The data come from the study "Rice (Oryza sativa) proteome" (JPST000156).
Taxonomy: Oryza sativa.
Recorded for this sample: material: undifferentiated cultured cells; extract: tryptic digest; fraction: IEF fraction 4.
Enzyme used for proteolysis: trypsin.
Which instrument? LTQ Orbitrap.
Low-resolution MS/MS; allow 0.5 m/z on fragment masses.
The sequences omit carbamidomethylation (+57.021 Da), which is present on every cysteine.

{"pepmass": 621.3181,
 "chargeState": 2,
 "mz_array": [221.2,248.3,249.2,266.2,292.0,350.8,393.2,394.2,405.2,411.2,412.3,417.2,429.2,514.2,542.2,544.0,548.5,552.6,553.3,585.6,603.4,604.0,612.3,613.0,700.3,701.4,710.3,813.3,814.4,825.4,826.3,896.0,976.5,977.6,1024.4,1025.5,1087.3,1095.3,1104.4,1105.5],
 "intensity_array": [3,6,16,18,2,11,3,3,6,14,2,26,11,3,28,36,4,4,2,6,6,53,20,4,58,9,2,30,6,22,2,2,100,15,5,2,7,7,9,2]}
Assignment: HQYLPADAQAK
Probability correct: 99%
Mods: none
Molecular formula: C55H84N16O17
Precursor mass error: +1.3 ppm
Explained intensity: 77%
Backbone bonds with an ion: 8 of 10
Observed mass: 1240.622 Da
Peaks accounted for:
ion	m/z
b2	266.2
y7^2+	350.8
b3-H2O	411.2
b3-H2O isotope	412.3
y4	417.2
b3	429.2
b4	542.2
y10-H2O^2+	544.0
y10^2+	552.6
y6	603.4
parent-H2O^2+	612.3
y7	700.3
y7 isotope	701.4
b6	710.3
y8	813.3
y8 isotope	814.4
b7	825.4
b7 isotope	826.3
y9	976.5
y9 isotope	977.6
b9	1024.4
b9 isotope	1025.5
y10	1104.4
y10 isotope	1105.5